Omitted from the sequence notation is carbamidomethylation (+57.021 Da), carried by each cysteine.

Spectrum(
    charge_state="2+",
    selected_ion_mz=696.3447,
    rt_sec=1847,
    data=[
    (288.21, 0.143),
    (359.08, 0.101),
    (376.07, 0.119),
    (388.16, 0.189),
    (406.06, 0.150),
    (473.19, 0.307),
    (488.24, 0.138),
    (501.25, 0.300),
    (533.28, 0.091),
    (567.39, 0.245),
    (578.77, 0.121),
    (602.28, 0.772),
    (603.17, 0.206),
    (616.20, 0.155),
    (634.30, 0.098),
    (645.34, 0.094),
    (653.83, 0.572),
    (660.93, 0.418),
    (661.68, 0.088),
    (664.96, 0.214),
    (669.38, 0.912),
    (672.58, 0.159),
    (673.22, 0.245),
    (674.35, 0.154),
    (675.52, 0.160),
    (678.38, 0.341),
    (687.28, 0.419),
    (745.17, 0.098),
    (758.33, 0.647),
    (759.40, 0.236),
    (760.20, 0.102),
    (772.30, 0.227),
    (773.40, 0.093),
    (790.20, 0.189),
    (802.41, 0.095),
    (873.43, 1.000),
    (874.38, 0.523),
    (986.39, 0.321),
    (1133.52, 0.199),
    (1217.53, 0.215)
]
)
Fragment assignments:
ion	m/z
y2	288.21
y3	359.08
y4	488.24
y5	602.28
y7	758.33
y8	873.43
y9	986.39
y10	1133.52
y10²⁺	567.39
b3	406.06
b5	634.30
b7	790.20
b11	1217.53
b3-H2O	388.16
b4-H2O	501.25
b5-H2O	616.20
b6-H2O	673.22
b7-H2O	772.30
p-H2O²⁺	687.28
y5 13C	603.17
y7 13C	759.40
b7-H2O 13C	773.40
y8 13C	874.38
Suggested sequence: EEFIDGVNEALR - 0.99
Modifications: none | Calculated monoisotopic mass: 1390.6729 Da | Mass error: +1.4 ppm | Explained intensity: 63% | Cleavages seen: 9 of 11 | Source protein: D-alanine--D-alanine ligase (ddl, A0A6N2Z8H5) | Location: 353-364 | Species: Eubacterium limosum

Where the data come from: The sample derives from Eubacterium limosum. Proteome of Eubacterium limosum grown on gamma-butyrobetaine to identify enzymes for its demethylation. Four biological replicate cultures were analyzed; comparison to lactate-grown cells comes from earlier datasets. Cleavage enzyme: trypsin. Spectra from Orbitrap Fusion. Fragment m/z values are accurate only to about 0.5.